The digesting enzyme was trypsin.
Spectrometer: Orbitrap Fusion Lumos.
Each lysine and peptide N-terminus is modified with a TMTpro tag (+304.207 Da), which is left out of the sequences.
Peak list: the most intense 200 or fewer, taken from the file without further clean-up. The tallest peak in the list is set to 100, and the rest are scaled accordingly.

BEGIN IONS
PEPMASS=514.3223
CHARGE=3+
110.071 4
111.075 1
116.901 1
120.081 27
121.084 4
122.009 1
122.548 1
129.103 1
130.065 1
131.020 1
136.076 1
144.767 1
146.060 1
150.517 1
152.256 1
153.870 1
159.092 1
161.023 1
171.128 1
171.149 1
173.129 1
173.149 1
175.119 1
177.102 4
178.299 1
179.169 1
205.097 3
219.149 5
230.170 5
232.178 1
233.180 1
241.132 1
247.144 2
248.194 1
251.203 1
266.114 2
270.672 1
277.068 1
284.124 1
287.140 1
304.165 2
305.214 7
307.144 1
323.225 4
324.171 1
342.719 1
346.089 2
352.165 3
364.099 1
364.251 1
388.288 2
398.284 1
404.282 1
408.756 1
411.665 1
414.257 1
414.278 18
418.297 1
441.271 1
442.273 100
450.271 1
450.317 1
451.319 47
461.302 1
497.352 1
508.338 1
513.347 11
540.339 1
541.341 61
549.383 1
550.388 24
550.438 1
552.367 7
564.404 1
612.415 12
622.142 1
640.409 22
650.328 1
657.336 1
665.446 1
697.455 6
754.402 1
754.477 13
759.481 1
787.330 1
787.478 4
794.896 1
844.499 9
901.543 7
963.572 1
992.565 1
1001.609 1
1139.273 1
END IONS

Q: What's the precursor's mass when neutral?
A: First m/z − 1.00728, then × 3: 1539.945 Da.

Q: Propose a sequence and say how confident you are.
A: HVVFGFVK, probability 0.99

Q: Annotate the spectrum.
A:
m/z 110.071: imm H
m/z 111.075: imm H iso1
m/z 120.081: imm F
m/z 121.084: imm F iso1
m/z 177.102: FG-CO internal
m/z 205.097: FG internal
m/z 219.149: VF-CO internal
m/z 247.144: VF internal
m/z 304.165: VFG internal
m/z 305.214: intact tag
m/z 352.165: FGF internal
m/z 414.278: a1
m/z 442.273: b1
m/z 451.319: y1
m/z 541.341: b2
m/z 550.388: y2
m/z 612.415: a3
m/z 640.409: b3
m/z 697.455: y3
m/z 754.477: y4
m/z 759.481: a4
m/z 787.478: b4
m/z 844.499: b5
m/z 901.543: y5

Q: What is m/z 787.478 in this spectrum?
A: That's b4 at m/z 787.478, in other words the first 4 residues (HVVF), charge 1+.

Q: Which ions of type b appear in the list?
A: b1, b2, b3, b4 and b5.

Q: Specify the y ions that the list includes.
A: y1, y2, y3, y4 and y5.

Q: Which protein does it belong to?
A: E3 SUMO-protein ligase RanBP2 (Ranbp2, Q9ERU9), residues 3015 to 3022.